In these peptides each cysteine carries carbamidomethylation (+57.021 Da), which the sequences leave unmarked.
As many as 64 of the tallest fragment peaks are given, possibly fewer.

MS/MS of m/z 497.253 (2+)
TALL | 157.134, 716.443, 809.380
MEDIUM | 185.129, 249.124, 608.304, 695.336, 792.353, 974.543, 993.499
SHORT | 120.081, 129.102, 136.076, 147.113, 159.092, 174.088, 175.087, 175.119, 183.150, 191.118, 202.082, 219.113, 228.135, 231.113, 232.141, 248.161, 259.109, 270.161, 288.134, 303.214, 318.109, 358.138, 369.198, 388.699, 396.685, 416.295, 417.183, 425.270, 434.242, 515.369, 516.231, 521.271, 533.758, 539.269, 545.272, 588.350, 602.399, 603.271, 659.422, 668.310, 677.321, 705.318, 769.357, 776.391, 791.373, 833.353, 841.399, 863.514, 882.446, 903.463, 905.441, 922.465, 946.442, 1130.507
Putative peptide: ALNSSSWTK [very high, 99%]
Modifications: none
Share of listed intensity explained: 56%
Backbone bonds with an ion: 8 of 8
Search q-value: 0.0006
Species: Trichoplusia ni
Precursor neutral mass: 992.491 Da
Annotated peaks:
* 147.113 = y1
* 248.161 = y2
* 434.242 = y3
* 521.271 = y4
* 608.304 = y5
* 695.336 = y6
* 809.380 = y7
* 922.465 = y8
* 185.129 = b2
* 129.102 = y1-H2O
* 677.321 = y6-H2O
* 791.373 = y7-H2O
* 792.353 = y7-NH3
* 905.441 = y8-NH3
* 157.134 = a2
* 993.499 = prec
* 174.088 = NS-CO internal
* 202.082 = NS internal
* 228.135 = LN internal
* 288.134 = WT internal
* 159.092 = Imm-W

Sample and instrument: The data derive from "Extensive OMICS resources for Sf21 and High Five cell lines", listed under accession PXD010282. The study's record names Spodoptera frugiperda and Trichoplusia ni. The sample: strain: High Five; material: cells; extract: tryptic peptides, high pH reversed-phase prefractionated; method: MaxQuant Andromeda peak list, HCD FTMS. Digestion protease: trypsin. Fragment m/z values are singly charged equivalents where a charge could be assigned, and as recorded otherwise.